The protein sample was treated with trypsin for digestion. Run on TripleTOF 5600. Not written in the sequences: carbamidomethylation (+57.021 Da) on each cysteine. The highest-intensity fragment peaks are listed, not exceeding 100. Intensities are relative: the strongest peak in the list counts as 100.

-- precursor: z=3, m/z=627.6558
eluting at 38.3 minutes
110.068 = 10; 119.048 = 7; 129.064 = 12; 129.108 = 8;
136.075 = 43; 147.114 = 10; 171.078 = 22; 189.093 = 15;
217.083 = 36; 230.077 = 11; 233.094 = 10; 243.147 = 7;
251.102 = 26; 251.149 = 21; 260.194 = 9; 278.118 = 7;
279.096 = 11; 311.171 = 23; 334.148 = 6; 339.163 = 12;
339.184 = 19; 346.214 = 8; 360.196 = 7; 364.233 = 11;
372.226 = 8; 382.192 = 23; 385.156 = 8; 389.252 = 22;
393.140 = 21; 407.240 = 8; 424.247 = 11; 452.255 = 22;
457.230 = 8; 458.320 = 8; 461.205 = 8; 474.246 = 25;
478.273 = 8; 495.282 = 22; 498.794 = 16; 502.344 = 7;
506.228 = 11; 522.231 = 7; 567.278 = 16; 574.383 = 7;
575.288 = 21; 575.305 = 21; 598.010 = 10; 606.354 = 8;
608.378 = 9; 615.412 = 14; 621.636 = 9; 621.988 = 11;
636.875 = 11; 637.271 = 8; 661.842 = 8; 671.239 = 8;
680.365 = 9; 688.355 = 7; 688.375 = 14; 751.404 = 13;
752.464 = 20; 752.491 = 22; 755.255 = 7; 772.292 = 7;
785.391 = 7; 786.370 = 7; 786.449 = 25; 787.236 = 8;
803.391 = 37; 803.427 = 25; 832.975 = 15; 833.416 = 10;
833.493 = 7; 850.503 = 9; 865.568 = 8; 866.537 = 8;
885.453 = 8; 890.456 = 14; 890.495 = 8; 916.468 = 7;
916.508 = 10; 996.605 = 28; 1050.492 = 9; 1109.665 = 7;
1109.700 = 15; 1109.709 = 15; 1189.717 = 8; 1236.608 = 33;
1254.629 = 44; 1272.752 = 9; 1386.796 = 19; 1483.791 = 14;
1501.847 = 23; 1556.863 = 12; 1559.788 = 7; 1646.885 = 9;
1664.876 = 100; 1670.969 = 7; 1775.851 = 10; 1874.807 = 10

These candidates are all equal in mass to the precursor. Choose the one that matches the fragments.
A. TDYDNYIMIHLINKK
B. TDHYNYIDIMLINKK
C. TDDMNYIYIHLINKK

Final answer: A, TDYDNYIMIHLINKK. Number of matched b and y ions: 17 for A, 7 for B and 9 for C.

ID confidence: 0.99
Interpreted peaks: imm. Y = 136.075, y1 = 147.114, b2 = 217.083, int IHL = 364.233, y3-17 = 372.226, int MIH = 382.192, y3 = 389.252, int YDN = 393.140, y4 = 502.344, int DNYI = 506.228, y5 = 615.412, p-17(3+) = 621.988, y10(2+) = 636.875, y12(2+) = 751.404, y6 = 752.491, b6-17 = 755.255, b6 = 772.292, y7 = 865.568, y14(2+) = 890.456, y8 = 996.605, y9 = 1109.700, y10 = 1272.752, y11 = 1386.796, y12-18 = 1483.791, y12 = 1501.847, y13-18 = 1646.885, y13 = 1664.876